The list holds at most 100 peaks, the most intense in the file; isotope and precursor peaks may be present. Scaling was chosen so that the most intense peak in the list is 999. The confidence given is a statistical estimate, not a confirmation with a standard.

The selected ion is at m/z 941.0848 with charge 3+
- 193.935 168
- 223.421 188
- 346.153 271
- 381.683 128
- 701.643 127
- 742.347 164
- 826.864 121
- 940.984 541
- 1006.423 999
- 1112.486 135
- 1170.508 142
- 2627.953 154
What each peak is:
1006.423  y8
346.153  b3
742.347  b7
1170.508  b11
Suggested sequence: C(+57.02)GKPIDAPSEDPAADKYPAC(+57.02)NAC(+57.02)WK
How sure: 60%
Alternative assignments: -

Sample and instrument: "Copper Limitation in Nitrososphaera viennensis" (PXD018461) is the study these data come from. Species sampled: Nitrososphaera viennensis EN76. Experimental condition: strain: EN76; material: cells; treatment: copper limitation (TETA chelator); time: 13 days; extract: TRIzol protein extract. The enzyme used for digestion was trypsin. Data were collected on Q Exactive Plus. Fragments with a clear isotope pattern were recalculated as singly charged ions.